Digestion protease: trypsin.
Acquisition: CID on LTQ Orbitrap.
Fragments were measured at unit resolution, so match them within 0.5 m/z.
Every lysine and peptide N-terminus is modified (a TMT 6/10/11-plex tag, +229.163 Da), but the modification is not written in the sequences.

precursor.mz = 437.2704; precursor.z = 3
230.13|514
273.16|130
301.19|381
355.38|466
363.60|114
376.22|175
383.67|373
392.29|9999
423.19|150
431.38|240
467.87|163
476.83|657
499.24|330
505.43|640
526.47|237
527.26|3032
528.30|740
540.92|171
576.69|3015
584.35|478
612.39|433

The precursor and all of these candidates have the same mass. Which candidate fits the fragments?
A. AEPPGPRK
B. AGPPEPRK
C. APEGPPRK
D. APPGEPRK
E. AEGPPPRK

Choice C, APEGPPRK. How many b and y ions match? 6 for A, 5 for B, 8 for C, 4 for D and 6 for E.

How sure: 0.99
Fragment matches:
m/z 301.19: b1
m/z 392.29: y5^2
m/z 431.38: parent-H2O^3
m/z 499.24: a3
m/z 505.43: y7^2
m/z 527.26: b3
m/z 528.30: b3 13C
m/z 584.35: b4
m/z 612.39: y3-NH3